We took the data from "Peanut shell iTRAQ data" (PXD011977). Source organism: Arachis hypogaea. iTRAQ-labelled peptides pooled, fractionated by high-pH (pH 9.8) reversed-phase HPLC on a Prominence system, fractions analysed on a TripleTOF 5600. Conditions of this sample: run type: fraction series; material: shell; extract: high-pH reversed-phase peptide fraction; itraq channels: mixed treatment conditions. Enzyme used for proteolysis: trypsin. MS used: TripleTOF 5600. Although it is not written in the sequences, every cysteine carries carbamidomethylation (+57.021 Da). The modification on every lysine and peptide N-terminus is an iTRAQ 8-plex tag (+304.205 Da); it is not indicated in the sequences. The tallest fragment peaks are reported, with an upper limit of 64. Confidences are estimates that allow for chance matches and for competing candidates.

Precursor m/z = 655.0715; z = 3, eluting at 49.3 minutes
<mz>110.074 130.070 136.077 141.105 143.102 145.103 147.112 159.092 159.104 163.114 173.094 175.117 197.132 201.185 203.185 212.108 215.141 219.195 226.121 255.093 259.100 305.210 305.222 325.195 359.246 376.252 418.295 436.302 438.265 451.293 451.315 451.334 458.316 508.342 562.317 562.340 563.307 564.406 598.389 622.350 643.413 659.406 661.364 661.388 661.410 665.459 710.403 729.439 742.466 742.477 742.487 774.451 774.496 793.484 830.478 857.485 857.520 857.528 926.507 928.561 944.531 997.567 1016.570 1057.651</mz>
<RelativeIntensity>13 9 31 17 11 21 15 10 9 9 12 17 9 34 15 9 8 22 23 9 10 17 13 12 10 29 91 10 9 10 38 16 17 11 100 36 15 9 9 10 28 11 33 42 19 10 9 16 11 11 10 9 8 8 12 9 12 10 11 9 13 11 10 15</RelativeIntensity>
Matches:
1) LPQVVSEIGATIK: 99%
Modifications: only the fixed ones; Monoisotopic mass: 1962.1975 Da; Mass error: -2.5 ppm; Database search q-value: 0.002
Explained peaks: 418.30 b1; 451.32 y1; 564.41 y2; 643.41 b3; 665.46 y3; 742.48 b4; 928.56 b6